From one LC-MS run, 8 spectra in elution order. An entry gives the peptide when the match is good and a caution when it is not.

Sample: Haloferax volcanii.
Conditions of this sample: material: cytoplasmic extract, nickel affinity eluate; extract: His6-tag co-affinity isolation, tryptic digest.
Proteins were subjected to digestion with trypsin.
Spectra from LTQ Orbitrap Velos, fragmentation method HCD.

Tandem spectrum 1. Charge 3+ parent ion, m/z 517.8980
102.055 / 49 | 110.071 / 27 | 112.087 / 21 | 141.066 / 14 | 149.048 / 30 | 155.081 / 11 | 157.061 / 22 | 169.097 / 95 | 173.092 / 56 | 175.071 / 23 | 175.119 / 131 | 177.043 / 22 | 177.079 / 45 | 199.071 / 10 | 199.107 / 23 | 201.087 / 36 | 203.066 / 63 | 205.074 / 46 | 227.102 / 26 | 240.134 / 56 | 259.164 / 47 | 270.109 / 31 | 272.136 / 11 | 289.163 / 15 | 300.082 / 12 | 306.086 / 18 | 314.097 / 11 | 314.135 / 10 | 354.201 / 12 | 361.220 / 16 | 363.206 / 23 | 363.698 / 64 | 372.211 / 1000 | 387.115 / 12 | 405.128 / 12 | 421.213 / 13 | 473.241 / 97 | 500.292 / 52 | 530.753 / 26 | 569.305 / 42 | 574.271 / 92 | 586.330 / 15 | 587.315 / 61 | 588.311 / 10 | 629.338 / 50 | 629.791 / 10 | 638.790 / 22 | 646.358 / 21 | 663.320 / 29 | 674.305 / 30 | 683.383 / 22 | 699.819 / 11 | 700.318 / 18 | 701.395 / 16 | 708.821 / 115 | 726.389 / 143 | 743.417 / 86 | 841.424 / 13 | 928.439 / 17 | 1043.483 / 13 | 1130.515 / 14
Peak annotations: 175.12 y1, 259.16 y4^2+, 646.36 y5, 743.42 y6, 372.21 y6^2+, 473.24 y8^2+, 530.75 y9^2+, 574.27 y10^2+, 638.79 y11^2+, 674.31 y12^2+, 500.29 y4-NH3, 629.34 y5-NH3, 726.39 y6-NH3, 363.21 y6-H2O^2+, 363.70 y6-NH3^2+, 841.42 y7-NH3, 421.21 y7-NH3^2+, 928.44 y8-NH3, 1043.48 y9-NH3, 1130.52 y10-NH3, 629.79 y11-H2O^2+, 173.09 int(AE-CO), 175.07 int(SD-CO), 199.11 int(PE-CO), 201.09 int(AE), 203.07 int(SD), 227.10 int(PE), 314.14 int(PES), 405.13 int(SDSD), 569.31 int(PESVR), 102.06 imm. E, 112.09 imm. R-NH3
Putative peptide: AMAESDSDPESVRR via the M+2 peak, 90%
Cleavages seen: 9 of 13
Order taken from the database: A1-M2, S7-D8, S11-R13

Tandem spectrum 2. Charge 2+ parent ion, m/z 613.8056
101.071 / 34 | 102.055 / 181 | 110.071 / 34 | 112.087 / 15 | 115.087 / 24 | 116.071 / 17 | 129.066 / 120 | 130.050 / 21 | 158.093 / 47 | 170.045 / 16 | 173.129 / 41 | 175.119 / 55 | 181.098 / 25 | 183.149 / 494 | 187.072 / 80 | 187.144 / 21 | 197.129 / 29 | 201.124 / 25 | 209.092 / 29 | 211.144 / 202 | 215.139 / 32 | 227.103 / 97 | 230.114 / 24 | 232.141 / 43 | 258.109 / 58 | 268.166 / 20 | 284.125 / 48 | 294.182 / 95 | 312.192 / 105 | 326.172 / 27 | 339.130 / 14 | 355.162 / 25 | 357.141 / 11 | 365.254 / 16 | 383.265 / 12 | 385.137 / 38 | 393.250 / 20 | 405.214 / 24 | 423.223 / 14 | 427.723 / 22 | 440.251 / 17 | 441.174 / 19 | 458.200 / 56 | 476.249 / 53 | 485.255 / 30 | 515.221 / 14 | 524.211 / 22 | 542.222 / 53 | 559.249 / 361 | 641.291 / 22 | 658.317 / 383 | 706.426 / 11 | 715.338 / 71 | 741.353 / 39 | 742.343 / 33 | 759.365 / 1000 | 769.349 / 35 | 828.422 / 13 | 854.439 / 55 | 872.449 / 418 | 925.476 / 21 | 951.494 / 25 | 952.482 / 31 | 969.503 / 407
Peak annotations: 175.12 y1, 232.14 y2, 458.20 y4, 559.25 y5, 658.32 y6, 759.37 y7, 872.45 y8, 969.50 y9, 485.26 y9^2+, 129.07 b2, 258.11 b3, 355.16 b4, 158.09 y1-NH3, 441.17 y4-NH3, 542.22 y5-NH3, 641.29 y6-NH3, 741.35 y7-H2O, 742.34 y7-NH3, 854.44 y8-H2O, 427.72 y8-H2O^2+, 951.49 y9-H2O, 952.48 y9-NH3, 476.25 y9-H2O^2+, 101.07 a2, 230.11 a3, 173.13 int(TV-CO), 183.15 int(PL-CO), 187.07 int(GE), 187.14 int(LT-CO), 197.13 int(LT-H2O), 201.12 int(TV), 209.09 int(EP-H2O), 211.14 int(PL), 215.14 int(LT), 227.10 int(EP), 284.13 int(GEP), 294.18 int(PLT-H2O), 312.19 int(PLT), 385.14 int(TD[Dehydrated]EG), 102.06 imm. E, 112.09 imm. R-NH3
Putative peptide: AGEPLTVTD[Dehydrated]EGR, 65%; AGEPLTVTDE[Dehydrated]GR, 20%
Positional isomers that this scan does not fully resolve.

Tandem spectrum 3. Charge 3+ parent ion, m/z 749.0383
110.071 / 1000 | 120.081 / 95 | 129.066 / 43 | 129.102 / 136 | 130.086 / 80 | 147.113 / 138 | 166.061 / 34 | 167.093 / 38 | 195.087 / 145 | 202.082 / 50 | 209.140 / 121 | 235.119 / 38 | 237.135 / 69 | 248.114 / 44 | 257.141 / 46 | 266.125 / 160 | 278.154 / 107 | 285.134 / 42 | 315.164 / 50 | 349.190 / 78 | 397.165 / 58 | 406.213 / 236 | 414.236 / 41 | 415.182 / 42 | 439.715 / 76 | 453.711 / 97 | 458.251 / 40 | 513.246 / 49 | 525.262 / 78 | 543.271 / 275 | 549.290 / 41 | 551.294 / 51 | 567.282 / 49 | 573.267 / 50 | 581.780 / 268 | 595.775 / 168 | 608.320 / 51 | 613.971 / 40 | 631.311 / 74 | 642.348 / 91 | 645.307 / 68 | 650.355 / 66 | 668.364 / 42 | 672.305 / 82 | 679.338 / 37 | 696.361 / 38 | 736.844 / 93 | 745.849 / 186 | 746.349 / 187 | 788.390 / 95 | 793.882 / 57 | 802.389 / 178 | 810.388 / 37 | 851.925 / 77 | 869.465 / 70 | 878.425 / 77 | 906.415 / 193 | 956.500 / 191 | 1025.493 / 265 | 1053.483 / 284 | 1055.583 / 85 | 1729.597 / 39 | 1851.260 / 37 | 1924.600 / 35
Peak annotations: 147.11 y1, 278.15 y2, 349.19 y3, 406.21 y4, 543.27 y5, 869.47 y8, 956.50 y9, 129.07 b2, 672.31 b7, 906.42 b9, 453.71 b9^2+, 1053.48 b10, 595.78 b11^2+, 645.31 b12^2+, 745.85 b14^2+, 802.39 b15^2+, 851.93 b16^2+, 129.10 y1-H2O, 130.09 y1-NH3, 736.84 b14-H2O^2+, 793.88 b15-NH3^2+, 878.43 a9, 1025.49 a10, 167.09 int(HG-CO), 195.09 int(HG), 202.08 int(SN), 209.14 int(HV-CO), 235.12 int(PH), 237.14 int(HV), 257.14 int(HF-CO), 266.13 int(HGA), 285.13 int(HF), 397.17 int(HGAM), 414.24 int(VSNL), 110.07 imm. H, 120.08 imm. F, 746.35 b14^2+ iso1
Putative peptide: AGNN[Deamidated]GTRPHFHVSNLVHGAMK, 75%; AGN[Deamidated]NGTRPHFHVSNLVHGAMK, 20%
Positional isomers that this scan does not fully resolve.
Source protein: Uncharacterized protein (HVO_C0032, D4H0C0)
Residues: 2-22

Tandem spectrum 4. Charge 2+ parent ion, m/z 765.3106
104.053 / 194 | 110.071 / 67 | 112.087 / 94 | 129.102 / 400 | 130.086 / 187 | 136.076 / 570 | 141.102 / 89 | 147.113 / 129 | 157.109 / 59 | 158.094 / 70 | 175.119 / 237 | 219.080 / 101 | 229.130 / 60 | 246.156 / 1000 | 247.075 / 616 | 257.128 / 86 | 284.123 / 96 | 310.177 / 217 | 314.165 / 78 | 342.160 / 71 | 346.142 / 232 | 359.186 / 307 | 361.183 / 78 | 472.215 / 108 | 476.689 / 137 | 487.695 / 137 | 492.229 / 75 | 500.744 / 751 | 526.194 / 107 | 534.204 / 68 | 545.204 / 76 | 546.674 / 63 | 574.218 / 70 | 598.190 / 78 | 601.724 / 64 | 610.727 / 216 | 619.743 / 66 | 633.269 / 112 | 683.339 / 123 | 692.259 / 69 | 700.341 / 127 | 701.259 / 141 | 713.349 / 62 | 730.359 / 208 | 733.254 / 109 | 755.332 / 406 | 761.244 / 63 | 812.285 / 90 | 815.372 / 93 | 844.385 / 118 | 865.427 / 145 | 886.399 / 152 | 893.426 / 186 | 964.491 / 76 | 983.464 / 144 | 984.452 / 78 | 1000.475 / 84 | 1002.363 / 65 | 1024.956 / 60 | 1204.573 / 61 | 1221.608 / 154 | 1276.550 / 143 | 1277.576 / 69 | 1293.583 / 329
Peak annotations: 147.11 y1, 310.18 y2, 247.08 b2, 346.14 b3, 598.19 b5, 761.24 b6, 610.73 b10^2+, 692.26 b11^2+, 129.10 y1-H2O, 130.09 y1-NH3, 534.20 y8-H2O^2+, 633.27 y10-H2O^2+, 601.72 b10-H2O^2+, 219.08 a2, 733.25 a6, 104.05 imm. M, 136.08 imm. Y
Putative peptide: MDVVDYSEDKYK + a calcium ion in place of two protons (+37.947 Da) (site open), 90%

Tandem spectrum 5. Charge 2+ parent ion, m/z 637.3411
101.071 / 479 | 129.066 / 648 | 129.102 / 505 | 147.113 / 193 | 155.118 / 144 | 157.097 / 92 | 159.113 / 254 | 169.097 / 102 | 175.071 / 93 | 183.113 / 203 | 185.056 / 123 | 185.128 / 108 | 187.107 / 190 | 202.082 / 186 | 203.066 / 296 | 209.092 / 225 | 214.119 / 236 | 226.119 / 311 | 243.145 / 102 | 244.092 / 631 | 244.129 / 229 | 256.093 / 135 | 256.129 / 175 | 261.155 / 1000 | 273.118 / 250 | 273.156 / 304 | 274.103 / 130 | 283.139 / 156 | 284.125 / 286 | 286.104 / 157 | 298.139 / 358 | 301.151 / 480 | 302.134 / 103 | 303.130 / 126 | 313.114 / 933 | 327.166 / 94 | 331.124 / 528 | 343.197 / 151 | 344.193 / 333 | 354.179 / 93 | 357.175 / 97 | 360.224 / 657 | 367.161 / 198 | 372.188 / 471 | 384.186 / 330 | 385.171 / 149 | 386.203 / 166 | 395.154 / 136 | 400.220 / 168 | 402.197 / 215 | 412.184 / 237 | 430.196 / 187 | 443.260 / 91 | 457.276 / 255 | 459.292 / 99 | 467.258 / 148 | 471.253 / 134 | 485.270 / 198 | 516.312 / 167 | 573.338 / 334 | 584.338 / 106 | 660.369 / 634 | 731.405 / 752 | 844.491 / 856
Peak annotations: 147.11 y1, 261.16 y2, 360.22 y3, 459.29 y4, 516.31 y5, 573.34 y6, 660.37 y7, 731.41 y8, 844.49 y9, 129.07 b2, 244.09 b3, 331.12 b4, 430.20 b5, 129.10 y1-H2O, 243.15 y2-H2O, 244.13 y2-NH3, 343.20 y3-NH3, 313.11 b4-H2O, 412.18 b5-H2O, 101.07 a2, 303.13 a4, 402.20 a5, 157.10 int(GV), 159.11 int(SV-CO), 169.10 int(SV-H2O), 175.07 int(DS-CO), 185.06 int(DS-H2O), 185.13 int(LA), 187.11 int(SV), 202.08 int(SGG), 203.07 int(DS), 214.12 int(VN), 256.09 int(ADS-H2O), 273.12 int(ASGG), 274.10 int(ADS), 284.13 int(DSV-H2O), 301.15 int(SGGV), 302.13 int(DSV)
Putative peptide: GADSVLASGGVVNK, 99%
Precursor mass error: +0.2 ppm
Cleavages seen: 12 of 13
Peptide ends: one end was not made by the enzyme
Order taken from the database: G1-A2

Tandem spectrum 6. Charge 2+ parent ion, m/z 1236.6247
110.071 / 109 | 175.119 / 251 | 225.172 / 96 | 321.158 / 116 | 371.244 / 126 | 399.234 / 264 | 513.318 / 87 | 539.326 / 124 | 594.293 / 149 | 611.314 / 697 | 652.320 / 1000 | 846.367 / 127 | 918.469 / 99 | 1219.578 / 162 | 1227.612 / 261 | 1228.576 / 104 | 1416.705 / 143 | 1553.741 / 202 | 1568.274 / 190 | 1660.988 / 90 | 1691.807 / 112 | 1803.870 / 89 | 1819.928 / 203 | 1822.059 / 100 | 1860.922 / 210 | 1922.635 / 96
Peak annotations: 175.12 y1, 652.32 y5, 1416.71 y13, 1860.92 y17, 399.23 b3, 611.31 b5, 918.47 b8, 1819.93 b17, 321.16 y2-NH3, 594.29 b5-NH3, 371.24 a3, 1227.61 precursor-NH3^2+, 110.07 imm. H
Putative peptide: RLEPDAVHHVVTAHAADAGWYR via the M+1 peak, 90%
Cleavages seen: 6 of 21
Order taken from the database: R1-E3, P4-D5, A6-H8, V10-D17, A18-Y21

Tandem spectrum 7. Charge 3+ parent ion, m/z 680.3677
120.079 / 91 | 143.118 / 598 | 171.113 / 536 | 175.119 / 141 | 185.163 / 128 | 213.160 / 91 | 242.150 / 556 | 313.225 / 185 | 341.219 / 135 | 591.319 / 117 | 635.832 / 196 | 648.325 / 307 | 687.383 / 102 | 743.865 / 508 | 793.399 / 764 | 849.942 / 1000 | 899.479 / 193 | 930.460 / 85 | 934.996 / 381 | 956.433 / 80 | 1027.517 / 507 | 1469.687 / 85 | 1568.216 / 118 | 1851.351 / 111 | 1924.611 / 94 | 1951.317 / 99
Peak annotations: 175.12 y1, 687.38 y7, 930.46 y10, 1027.52 y11, 635.83 y13^2+, 743.87 y15^2+, 793.40 y16^2+, 849.94 y17^2+, 899.48 y18^2+, 935.00 y19^2+, 171.11 b2, 242.15 b3, 341.22 b4, 1469.69 y15-NH3, 143.12 a2, 313.23 a4, 185.16 int(VL-CO), 213.16 int(VL)
Putative peptide: AVAVLVSESRPGGEGVGVAER, 99%
Precursor mass error: +0.3 ppm
Cleavages seen: 10 of 20
Peptide ends: one end was not made by the enzyme
Order taken from the database: A1-V2, S7-E8, S9-R10, G12-E14, G15-E20

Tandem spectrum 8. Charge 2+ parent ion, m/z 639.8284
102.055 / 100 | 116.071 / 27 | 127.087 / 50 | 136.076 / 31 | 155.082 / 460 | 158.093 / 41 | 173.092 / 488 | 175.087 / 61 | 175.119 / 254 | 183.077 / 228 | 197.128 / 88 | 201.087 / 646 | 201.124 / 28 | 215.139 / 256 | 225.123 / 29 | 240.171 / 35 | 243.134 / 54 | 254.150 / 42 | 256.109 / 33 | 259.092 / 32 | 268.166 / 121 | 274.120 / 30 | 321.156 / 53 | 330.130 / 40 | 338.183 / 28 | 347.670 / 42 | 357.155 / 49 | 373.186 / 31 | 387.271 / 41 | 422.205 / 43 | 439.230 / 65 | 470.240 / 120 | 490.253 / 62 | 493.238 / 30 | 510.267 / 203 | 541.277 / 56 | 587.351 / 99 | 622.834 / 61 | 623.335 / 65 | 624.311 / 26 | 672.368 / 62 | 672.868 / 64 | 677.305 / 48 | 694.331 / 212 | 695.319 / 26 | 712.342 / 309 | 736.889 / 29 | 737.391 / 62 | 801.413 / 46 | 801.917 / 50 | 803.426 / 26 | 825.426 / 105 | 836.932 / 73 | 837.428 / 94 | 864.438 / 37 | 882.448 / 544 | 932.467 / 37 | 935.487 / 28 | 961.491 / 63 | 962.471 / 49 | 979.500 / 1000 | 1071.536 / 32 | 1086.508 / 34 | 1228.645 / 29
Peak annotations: 175.12 y1, 338.18 y2, 439.23 y3, 510.27 y4, 712.34 y5, 825.43 y6, 882.45 y7, 979.50 y8, 490.25 y8^2+, 201.09 b2, 158.09 y1-NH3, 321.16 y2-NH3, 422.21 y3-NH3, 493.24 y4-NH3, 694.33 y5-H2O, 695.32 y5-NH3, 347.67 y5-H2O^2+, 864.44 y7-H2O, 961.49 y8-H2O, 962.47 y8-NH3, 183.08 b2-H2O, 102.06 a1, 173.09 a2, 127.09 int(PG-CO), 155.08 int(PG), 197.13 int(VP), 254.15 int(VPG), 268.17 int(AVP), 274.12 int(W[Oxidation]A), 373.19 int(GLW[Oxidation]), 470.24 int(PGLW[Oxidation]), 541.28 int(PGLW[Oxidation]A), 136.08 imm. Y
Putative peptide: EAVPGLW[Oxidation]ATYR, 90%
Precursor mass error: +1.4 ppm
Cleavages seen: 9 of 10
Source protein: NUDIX domain-containing protein (JK351_12485, A0A8T5C3S2)
Residues: 117-127
Order taken from the database: E1-A2